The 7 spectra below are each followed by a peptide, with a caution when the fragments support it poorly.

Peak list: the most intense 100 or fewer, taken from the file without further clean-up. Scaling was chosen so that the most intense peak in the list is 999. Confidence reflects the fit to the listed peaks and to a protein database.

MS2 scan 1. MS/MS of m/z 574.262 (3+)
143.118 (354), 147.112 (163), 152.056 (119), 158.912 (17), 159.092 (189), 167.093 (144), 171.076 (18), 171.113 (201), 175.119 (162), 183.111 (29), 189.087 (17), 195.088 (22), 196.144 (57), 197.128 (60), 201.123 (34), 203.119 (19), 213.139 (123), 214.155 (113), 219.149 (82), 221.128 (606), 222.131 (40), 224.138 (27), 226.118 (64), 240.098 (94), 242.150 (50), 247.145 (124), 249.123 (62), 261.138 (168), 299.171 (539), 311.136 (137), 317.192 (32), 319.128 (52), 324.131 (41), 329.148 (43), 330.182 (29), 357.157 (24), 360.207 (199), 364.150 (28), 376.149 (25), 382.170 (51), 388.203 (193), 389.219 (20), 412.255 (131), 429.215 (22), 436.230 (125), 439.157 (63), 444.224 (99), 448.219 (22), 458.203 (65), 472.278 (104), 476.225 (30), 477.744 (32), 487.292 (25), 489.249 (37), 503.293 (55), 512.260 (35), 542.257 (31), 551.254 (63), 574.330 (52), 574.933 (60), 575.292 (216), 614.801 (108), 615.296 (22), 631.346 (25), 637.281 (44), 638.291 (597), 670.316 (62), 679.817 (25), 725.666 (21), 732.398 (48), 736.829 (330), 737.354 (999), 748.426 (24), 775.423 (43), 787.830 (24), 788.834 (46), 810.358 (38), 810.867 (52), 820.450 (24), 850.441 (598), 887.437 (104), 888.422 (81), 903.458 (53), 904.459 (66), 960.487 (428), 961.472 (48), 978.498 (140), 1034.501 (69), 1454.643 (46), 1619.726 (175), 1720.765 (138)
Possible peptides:
- TFDEH[+57.0215]FPRGEWDK (75%)
Peak assignments:
ion	m/z
a2	221.128
y11^2	736.829
W immonium	159.092
y12	1619.726
y1	147.112
precursor	1720.765
y9^2	614.801
y7	887.437
y7^2	444.224
y8	1034.501
internal-DEH[+57.0215]	439.157
y10-H2O^2	670.316
b2	249.123
y11-H2O	1454.643
b10^2	637.281
a2 iso1	222.131
y12^2	810.358
b3	364.150
b12^2	787.830
y3	448.219

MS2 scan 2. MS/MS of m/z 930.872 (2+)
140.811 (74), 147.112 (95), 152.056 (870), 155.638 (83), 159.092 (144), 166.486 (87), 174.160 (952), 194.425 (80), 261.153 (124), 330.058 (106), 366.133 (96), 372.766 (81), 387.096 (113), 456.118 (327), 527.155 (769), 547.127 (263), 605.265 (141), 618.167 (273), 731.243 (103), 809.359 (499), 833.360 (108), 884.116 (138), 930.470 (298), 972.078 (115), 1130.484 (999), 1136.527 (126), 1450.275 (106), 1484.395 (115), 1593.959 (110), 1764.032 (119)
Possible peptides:
- C[+57.0215]DQ[-17.0265]C[+57.0215]AIGTYGFGPSGC[+57.0215]K (40%)
Peak assignments:
ion	m/z
y11	1130.484
y8	809.359
b5	618.167
b4	547.127
y6	605.265
b3	387.096
b6	731.243
y1	147.112

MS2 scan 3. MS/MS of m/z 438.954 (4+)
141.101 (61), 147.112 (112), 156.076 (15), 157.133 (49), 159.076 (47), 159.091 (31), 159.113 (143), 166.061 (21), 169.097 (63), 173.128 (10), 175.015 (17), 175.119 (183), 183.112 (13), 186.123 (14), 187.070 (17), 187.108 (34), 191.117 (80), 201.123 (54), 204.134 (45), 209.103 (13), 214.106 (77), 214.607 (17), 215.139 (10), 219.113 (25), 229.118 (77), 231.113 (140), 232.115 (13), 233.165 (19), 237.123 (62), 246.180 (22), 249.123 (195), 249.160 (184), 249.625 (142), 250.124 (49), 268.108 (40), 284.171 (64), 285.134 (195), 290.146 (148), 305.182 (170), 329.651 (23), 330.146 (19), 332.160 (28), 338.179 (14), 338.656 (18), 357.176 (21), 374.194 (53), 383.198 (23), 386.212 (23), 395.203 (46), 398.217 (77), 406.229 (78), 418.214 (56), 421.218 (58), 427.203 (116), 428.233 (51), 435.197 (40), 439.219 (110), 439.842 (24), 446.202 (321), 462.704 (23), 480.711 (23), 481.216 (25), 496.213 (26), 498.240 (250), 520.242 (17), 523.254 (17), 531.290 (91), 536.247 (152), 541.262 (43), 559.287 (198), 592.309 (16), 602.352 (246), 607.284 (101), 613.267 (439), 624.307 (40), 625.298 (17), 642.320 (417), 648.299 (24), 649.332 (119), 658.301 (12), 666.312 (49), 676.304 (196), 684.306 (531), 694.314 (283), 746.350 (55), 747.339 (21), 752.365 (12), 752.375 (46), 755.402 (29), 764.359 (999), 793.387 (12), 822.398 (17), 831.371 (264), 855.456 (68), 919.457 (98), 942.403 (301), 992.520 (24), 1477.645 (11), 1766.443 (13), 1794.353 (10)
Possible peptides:
- TYRN[+0.9840]ASVEFADAHDR (90%)
Elemental formula: C74H109N23O27
Calculated monoisotopic mass: 1751.7863 Da
Protein: Acetyl-CoA carboxylase (pod-2, H2L0M0)
Location: 2033-2047
Species: Caenorhabditis elegans
Peak assignments:
ion	m/z
y6	684.306
y5	613.267
y8-H2O	942.403
b6	694.314
y7	831.371
y4	498.240
b6-H2O	676.304
y1	175.119
b4	536.247
y2	290.146
y3	427.203
b5	607.284
y3^2	214.106
a2	237.123
b3	421.218
internal-YRN[+0.9840]	435.197
y4-NH3	481.216
y8^2	480.711
b6-H2O^2	338.656
y3^2 iso1	214.607
b7	793.387

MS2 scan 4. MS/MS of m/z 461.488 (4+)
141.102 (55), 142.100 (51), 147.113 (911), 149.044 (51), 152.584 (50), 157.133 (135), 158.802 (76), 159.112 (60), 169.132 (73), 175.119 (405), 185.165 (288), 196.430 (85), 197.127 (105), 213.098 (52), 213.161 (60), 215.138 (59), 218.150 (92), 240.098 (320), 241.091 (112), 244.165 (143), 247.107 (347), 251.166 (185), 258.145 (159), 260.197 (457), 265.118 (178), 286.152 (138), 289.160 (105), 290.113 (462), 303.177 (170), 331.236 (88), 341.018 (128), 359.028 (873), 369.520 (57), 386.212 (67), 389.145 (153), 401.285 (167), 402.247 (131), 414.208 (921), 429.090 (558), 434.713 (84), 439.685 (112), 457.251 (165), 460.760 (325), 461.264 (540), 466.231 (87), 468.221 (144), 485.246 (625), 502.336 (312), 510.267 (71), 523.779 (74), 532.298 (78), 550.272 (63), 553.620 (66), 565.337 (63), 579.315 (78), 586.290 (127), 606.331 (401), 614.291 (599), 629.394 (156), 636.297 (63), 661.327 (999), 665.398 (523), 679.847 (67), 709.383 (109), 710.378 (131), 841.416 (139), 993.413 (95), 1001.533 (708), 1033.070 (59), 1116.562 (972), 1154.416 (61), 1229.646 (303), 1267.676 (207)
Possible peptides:
- REQAEIN[+0.9840]DRLNNLEK (35%)
- REQAEINDRLN[+0.9840]NLEK (35%)
- REQAEINDRLNN[+0.9840]LEK (25%)
Protein: Nuclear anchorage protein 1 (anc-1, Q9N4M4)
Species: Caenorhabditis elegans
Peak assignments for the first candidate:
ion	m/z
y9	1116.562
b3	414.208
y1	147.113
y8	1001.533
b4	485.246
b5	614.291
y10	1229.646
a4	457.251
y2-H2O	258.145
b4-NH3	468.221
b2	286.152
a5	586.290
a3	386.212
y11^2	679.847
y9-NH3^2	550.272

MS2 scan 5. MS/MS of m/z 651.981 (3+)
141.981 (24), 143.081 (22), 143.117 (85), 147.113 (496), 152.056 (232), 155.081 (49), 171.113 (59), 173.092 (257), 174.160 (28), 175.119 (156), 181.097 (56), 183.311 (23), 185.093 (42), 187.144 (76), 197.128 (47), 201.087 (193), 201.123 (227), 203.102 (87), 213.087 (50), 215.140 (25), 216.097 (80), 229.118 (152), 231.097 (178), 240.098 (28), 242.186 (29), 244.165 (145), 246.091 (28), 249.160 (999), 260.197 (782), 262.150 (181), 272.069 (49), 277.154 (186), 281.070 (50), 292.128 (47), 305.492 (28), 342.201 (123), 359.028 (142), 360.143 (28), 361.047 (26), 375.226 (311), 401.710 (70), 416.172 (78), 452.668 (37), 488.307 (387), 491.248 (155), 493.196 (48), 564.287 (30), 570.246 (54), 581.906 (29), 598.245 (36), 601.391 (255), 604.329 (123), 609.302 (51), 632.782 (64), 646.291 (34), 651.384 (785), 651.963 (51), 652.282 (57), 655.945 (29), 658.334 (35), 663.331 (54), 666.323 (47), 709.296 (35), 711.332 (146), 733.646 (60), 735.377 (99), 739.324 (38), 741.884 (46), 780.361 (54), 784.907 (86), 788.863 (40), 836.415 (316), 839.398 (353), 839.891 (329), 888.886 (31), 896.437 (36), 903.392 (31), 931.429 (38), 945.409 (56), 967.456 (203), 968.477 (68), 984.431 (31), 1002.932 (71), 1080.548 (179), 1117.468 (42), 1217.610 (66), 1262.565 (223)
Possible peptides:
- YLTEETHLMTTN[+0.9840]C[+57.0215]VLK (95%)
Elemental formula: C84H136N20O29S2
Calculated monoisotopic mass: 1952.9224 Da
Protein: rRNA-processing protein UTP23 homolog (C34E10.10, Q95QS4)
Location: 52-67
Species: Caenorhabditis elegans
Peak assignments:
ion	m/z
a2	249.160
y2	260.197
y1	147.113
y14^2	839.398
y7	836.415
y8	967.456
b2	277.154
y9	1080.548
y6	735.377
y10	1217.610
y13-NH3^2	780.361
y10^2	609.302
y13^2	788.863
y2-H2O	242.186

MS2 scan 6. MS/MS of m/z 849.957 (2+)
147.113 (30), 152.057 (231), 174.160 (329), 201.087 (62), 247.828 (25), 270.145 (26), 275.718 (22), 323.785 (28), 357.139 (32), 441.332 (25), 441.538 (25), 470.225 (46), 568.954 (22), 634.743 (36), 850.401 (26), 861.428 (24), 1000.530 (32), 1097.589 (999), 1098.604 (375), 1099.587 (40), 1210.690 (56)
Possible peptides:
- AESSILPPAVQTELSR as its M+1 isotope (90%)
Elemental formula: C73H124N20O26
Calculated monoisotopic mass: 1696.8996 Da
Protein: RNA polymerase I associated factor, A49-like protein (rpoa-49, Q95X83)
Location: 211-226
Species: Caenorhabditis elegans
Peak assignments:
ion	m/z
y10	1097.589
b2	201.087
y11	1210.690
b5-H2O	470.225
b4-H2O	357.139
y9	1000.530

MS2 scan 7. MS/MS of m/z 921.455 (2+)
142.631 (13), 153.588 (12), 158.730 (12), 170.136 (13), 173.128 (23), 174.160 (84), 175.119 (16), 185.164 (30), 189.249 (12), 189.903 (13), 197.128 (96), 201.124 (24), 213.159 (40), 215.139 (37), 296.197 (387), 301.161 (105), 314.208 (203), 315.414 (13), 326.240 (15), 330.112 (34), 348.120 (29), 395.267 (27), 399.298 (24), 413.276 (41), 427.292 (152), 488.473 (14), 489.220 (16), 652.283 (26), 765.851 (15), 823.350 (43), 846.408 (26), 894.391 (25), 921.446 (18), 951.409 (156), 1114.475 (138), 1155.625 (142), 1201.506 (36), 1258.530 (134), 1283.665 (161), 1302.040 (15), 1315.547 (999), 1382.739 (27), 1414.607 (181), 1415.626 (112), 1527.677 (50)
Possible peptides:
- ISLVQYGNPNGFSAM[+15.9949]AR as its M+1 isotope (50%)
Peak assignments:
ion	m/z
b3-H2O	296.197
b3	314.208
b4	413.276
b4-H2O	395.267
b2	201.124
a2	173.128
y1	175.119

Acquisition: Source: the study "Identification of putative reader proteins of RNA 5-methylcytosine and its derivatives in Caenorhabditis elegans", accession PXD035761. The origin of the sample is Caenorhabditis elegans. The proteins were cleaved with trypsin. MS instrument: Q Exactive. Processing: isotope clusters collapsed and converted to charge 1; other peaks left as measured.